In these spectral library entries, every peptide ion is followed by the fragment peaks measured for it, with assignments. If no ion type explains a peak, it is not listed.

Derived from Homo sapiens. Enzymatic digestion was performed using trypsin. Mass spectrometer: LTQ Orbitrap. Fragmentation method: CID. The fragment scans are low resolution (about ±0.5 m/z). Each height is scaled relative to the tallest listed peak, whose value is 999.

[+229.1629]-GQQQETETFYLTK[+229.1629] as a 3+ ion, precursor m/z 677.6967
376.27 354 y1
442.24 21 b6-H2O²⁺
477.33 274 y2
478.38 58 y2 13C
506.96 25 b7-H2O²⁺
557.44 80 b8-H2O²⁺ or y7-NH3²⁺
572.29 54 y3-H2O
573.27 15 y3-H2O 13C
590.55 146 y3
639.93 131 b9²⁺
712.52 21 b10-H2O²⁺
721.17 150 b10²⁺
753.42 132 y4
754.60 59 y4 13C
778.29 564 b11²⁺
800.43 20 b5
828.86 999 b12²⁺
1030.45 22 b7
1031.42 11 b7 13C
Chance of being right: 99%